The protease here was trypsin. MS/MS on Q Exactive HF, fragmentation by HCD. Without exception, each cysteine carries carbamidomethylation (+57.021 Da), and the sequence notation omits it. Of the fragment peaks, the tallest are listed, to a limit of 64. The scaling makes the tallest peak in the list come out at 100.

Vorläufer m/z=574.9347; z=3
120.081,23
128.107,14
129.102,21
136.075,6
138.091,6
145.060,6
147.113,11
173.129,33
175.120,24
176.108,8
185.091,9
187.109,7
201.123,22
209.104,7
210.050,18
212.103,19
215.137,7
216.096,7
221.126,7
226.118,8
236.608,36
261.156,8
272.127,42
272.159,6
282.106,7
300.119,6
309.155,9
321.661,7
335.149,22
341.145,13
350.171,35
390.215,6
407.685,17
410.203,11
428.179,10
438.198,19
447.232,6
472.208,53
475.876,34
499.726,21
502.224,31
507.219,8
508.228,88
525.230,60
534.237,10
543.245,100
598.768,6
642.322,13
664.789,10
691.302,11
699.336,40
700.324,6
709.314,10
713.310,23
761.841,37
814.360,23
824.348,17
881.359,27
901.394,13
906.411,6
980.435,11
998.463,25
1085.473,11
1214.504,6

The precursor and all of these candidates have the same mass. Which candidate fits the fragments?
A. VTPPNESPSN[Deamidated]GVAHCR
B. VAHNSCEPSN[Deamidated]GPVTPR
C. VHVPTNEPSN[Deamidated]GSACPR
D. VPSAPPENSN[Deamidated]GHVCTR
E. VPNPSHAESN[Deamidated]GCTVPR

A
Ion types: b and y; matched: 19 for A, 1 for B, 1 for C, 1 for D and 1 for E.

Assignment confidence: 0.99
Fragment matches:
mz,ion
175.120,y1 +R
335.149,y2 +C
472.208,y3 +H
236.608,y3++
543.245,y4 +A
272.127,y4++
642.322,y5 +V
321.661,y5++
699.336,y6 +G
350.171,y6++
814.360,y7 +N[Deamidated]
407.685,y7++
901.394,y8 +S
499.726,y9++ +P
1085.473,y10 +S
664.789,y12++ +NE
713.310,y13++ +P
475.876,y13+++
761.841,y14++ +P
508.228,y14+++
201.123,b2 +VT
980.435,y9-H2O
534.237,y10-H2O++
598.768,y11-H2O++
173.129,a2
185.091,int SP
209.104,int AH
212.103,int PN
282.106,int PSN[Deamidated]-H2O
300.119,int PSN[Deamidated]
309.155,int PPN
341.145,int PNE
410.203,int TPPN
428.179,int PNES
438.198,int PPNE
525.230,int PPNES